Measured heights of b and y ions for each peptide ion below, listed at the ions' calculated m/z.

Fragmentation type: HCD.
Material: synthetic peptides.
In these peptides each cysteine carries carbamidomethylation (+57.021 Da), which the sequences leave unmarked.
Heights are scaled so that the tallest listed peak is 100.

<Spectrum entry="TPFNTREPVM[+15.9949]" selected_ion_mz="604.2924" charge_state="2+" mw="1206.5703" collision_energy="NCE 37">
<mz>1106.530 1042.532 1009.477 943.463 862.409 846.410 748.366 717.368 647.318 561.267 553.769 521.769 491.217 472.235 460.219 423.709 362.174 346.176 265.122 199.108 166.053</mz>
<y>3 18 40 5 49 15 18 12 8 1 9 12 2 12 5 9 15 10 10 33 100</y>
<label>"y9" "b9" "y8" "b8" "y7" "b7" "y6" "b6" "y5" "b5" "y9^2+" "b9^2+" "y4" "b8^2+" "b4" "b7^2+" "y3" "b3" "y2" "b2" "y1"</label>
</Spectrum>

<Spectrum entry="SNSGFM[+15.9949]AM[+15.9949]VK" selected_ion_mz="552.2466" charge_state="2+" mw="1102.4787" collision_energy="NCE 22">
<mz>957.380 902.411 858.312 815.379 758.358 640.240 611.289 508.731 493.204 464.254 451.709 408.193 393.217 379.682 346.136 289.114 246.181 202.082 147.113</mz>
<y>6 100 2 57 27 3 38 13 5 20 52 2 7 6 4 23 9 72 15</y>
<label>"b9" "y8" "b8" "y7" "y6" "b6" "y5" "y9^2+" "b5" "y4" "y8^2+" "y7^2+" "y3" "y6^2+" "b4" "b3" "y2" "b2" "y1"</label>
</Spectrum>

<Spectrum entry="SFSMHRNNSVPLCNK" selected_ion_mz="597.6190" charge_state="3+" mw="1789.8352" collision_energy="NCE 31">
<mz>1160.527 1061.458 817.424 778.875 735.359 730.392 685.835 669.838 631.323 629.293 601.309 590.239 580.767 534.270 531.233 487.717 430.695 421.186 322.140 316.165 261.156 235.108 147.113</mz>
<y>13 2 4 57 14 7 3 21 100 5 11 2 17 5 37 14 1 21 12 17 12 19 6</y>
<label>"b10" "b9" "y7" "y13^2+" "y12^2+" "y6" "b12^2+" "y11^2+" "y5" "b11^2+" "y10^2+" "b5" "b10^2+" "y4" "b9^2+" "b8^2+" "b7^2+" "y3" "b3" "y5^2+" "y2" "b2" "y1"</label>
</Spectrum>

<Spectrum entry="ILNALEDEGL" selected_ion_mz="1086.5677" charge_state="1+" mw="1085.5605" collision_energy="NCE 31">
<mz>955.473 898.452 769.409 746.357 675.320 654.382 562.235 525.340 433.193 412.255 341.218 318.166 227.175 189.123 132.102</mz>
<y>2 5 8 2 6 8 3 17 3 100 55 3 21 4 1</y>
<label>"b9" "b8" "b7" "y7" "y6" "b6" "y5" "b5" "y4" "b4" "b3" "y3" "b2" "y2" "y1"</label>
</Spectrum>

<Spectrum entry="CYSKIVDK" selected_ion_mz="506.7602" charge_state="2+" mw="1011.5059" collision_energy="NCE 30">
<mz>866.408 852.483 751.381 689.419 652.312 539.228 474.292 426.745 411.133 361.208 324.101 262.140 147.113</mz>
<y>23 21 23 100 20 15 19 24 23 32 23 49 35</y>
<label>"b7" "y7" "b6" "y6" "b5" "b4" "y4" "y7^2+" "b3" "y3" "b2" "y2" "y1"</label>
</Spectrum>